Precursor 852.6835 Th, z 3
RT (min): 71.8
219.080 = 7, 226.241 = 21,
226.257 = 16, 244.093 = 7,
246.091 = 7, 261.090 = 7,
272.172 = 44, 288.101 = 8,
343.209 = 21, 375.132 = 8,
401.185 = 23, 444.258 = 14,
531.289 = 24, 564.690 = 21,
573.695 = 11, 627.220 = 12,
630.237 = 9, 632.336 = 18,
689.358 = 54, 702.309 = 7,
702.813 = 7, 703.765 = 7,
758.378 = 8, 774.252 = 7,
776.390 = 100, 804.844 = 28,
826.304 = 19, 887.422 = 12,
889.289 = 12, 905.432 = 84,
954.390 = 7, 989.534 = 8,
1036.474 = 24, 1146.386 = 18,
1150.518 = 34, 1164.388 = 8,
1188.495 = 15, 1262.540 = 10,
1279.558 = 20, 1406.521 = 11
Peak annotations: {"219.080": "b2", "244.093": "int EN", "246.091": "int NM", "261.090": "int ME", "272.172": "y2", "288.101": "b3-H3PO4", "343.209": "y3", "375.132": "int ENM", "401.185": "b4-H3PO4", "444.258": "y4", "531.289": "y5", "627.220": "b5", "632.336": "y6", "689.358": "y7", "758.378": "y8-H2O", "774.252": "b6", "776.390": "y8", "887.422": "y9-H2O", "889.289": "b7", "905.432": "y9", "1036.474": "y10", "1146.386": "b10-H2O", "1150.518": "y11", "1164.388": "b10", "1262.540": "y12-NH3", "1279.558": "y12", "1406.521": "b12"}
First choice: AM[Oxidation]S[Phospho]LQM[Oxidation]DSTSLENMESGTSTAPR (prob. 0.98)
Chemical formula: C96H163N28O45PS3
Error: +2.3 ppm
Observed mass: 2555.029 Da
Residues whose order the peaks leave open: A1-M2, S3-Q5, S8-S10, P22-R23

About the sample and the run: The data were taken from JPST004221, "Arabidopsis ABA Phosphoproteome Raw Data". Sampled organism(s): Arabidopsis thaliana. The study tracks how the Arabidopsis phosphoproteome responds to abscisic acid over time in shoots and roots. Two-week-old wild-type Col-0 seedlings were treated with 50 µM ABA for 0, 15, 30 and 90 min, with three independent biological replicates per condition. Conditions of this sample: strain: Col-0; genotype: wild type; material: root; treatment: abscisic acid (ABA); dose: 50 µM; time: 0 min; extract: phosphopeptide enrichment (HAMMOC). Proteolysis was carried out with trypsin. Fragmentation was carried out by HCD, with Q Exactive as the instrument.